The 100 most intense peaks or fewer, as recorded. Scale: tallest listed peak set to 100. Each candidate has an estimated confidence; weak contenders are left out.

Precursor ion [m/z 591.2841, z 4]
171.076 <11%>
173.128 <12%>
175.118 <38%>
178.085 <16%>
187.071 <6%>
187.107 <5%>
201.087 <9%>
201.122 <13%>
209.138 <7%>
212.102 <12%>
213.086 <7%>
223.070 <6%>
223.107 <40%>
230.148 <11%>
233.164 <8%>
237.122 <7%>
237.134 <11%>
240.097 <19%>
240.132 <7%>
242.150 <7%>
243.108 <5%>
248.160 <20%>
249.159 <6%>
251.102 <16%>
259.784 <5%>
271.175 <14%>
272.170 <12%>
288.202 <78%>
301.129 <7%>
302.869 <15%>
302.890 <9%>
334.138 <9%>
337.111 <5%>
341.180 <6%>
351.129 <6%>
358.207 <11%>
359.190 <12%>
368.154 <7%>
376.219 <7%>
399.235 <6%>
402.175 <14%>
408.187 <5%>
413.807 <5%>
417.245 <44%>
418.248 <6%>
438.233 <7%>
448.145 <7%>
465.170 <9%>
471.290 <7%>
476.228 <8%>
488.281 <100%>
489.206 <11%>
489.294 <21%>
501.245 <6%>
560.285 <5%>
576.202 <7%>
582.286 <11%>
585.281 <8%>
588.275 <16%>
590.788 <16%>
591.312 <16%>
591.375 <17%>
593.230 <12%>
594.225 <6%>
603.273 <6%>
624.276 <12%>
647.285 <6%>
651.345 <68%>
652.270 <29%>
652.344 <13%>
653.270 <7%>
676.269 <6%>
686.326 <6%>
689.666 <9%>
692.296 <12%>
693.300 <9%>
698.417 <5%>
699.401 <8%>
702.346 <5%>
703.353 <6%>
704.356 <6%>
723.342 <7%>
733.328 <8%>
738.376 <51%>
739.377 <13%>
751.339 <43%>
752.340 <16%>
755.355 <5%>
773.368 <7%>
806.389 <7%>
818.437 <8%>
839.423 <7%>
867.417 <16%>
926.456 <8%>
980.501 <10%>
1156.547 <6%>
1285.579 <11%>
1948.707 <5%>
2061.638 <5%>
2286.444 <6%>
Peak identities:
ion	m/z
y1+	175.118
y2+	288.202
y3+	417.245
y4+	488.281
y5+	651.345
y6+	738.376
y7+	839.423
y8+	926.456
y10+	1156.547
y11+	1285.579
y14++	806.389
b2+	251.102
b5+	652.270
b6+	751.339
y2-NH3+	271.175
y3-H2O+	399.235
b3-H2O+	334.138
b6-H2O+	733.328
a2+	223.107
a5+	624.276
a6+	723.342
int. AE	201.087
int. HV-CO	209.138
int. TK	230.148
int. HV	237.134
int. YH	301.129
int. TKE-H2O	341.180
int. TKE	359.190
int. TYH	402.175
int. STYH	489.206
int. TYHV	501.245
y3+ iso1	418.248
y5+ iso1	652.344
b5+ iso1	653.270
y6+ iso1	739.377
b6+ iso1	752.340
Hits: {"YSTYHVPTKEETSTSYAELR": "99%"}
Calculated monoisotopic mass: 2361.1125 Da
Precursor error: -2.2 ppm
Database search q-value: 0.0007
From protein: Titin (Ttn, A2ASS6)
Protein positions: 33949-33968
Precursor neutral mass: 2361.107 Da
Order taken from the database: Y1-S2, T3-H5, P7-K9, E11-T12

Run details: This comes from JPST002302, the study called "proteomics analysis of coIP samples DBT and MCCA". Species: Mus musculus. Sample conditions: genotype: wild type; treatment: IgG control pull-down. Peptides were generated by digestion with trypsin. The peptide ions were fragmented by HCD; the mass spectrometer was Q Exactive.